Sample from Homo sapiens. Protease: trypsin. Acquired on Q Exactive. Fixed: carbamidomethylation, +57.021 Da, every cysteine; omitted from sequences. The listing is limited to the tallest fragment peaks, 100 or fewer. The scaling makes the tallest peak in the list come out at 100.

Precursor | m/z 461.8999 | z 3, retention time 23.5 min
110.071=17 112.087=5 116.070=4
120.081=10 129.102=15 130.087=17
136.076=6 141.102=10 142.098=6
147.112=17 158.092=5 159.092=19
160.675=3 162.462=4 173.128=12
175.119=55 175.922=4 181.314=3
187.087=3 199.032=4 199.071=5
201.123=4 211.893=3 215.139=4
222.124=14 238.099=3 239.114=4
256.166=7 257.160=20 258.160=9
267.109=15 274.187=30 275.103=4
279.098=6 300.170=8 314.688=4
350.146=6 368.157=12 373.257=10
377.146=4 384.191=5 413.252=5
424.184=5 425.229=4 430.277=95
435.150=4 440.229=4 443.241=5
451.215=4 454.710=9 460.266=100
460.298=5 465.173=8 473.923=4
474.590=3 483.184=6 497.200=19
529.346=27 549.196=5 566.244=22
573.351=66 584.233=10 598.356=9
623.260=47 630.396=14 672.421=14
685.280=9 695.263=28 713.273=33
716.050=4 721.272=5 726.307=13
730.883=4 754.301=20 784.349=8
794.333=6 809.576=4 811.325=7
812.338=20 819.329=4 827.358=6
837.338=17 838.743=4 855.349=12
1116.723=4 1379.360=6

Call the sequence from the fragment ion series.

In neutral form, the 3+ precursor at m/z 461.8999 has a mass of 1382.678 Da.

Series: y; read from: C-terminus; start: water plus a proton (19.018):
y1 175.119: +156.101 = R
y2 274.187: +99.068 = V
y3 373.257: +99.070 = V
y4 430.277: +57.020 = G
y5 529.346: +99.069 = V
y6 630.396: +101.050 = T
Intact peptide (MH+) less the final y ion: 753.29 = an open gap

Reading the b ions from the N-terminus, with a proton (1.007) as the start:
b? 451.215: +450.208 = an open gap
b? 566.244: +115.029 = D
b? 623.260: +57.016 = G
b? 754.301: +131.041 = M
b? 855.349: +101.048 = T

That gives <450.208>DGMTVGVVR; these steps do not settle the rest.

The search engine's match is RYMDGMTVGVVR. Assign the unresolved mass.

Gap 450.208 -> RYM (450.205)
The whole peptide comes to 1382.680 Da, against 1382.678 measured.

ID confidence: 0.99
Annotation: 430.28 [y4]; 175.12 [y1]; 623.26 [b5]; 274.19 [y2]; 529.35 [y5]; 566.24 [b4]; 257.16 [y2-NH3]; 754.30 [b6]; 837.34 [b7-H2O]; 630.40 [y6]; 726.31 [a6]; 855.35 [b7]; 373.26 [y3]; 256.17 [internal VGV]; 136.08 [imm Y]; 827.36 [a7]; 158.09 [y1-NH3]; 413.25 [y4-NH3]; 112.09 [imm R-NH3]; 451.22 [b3]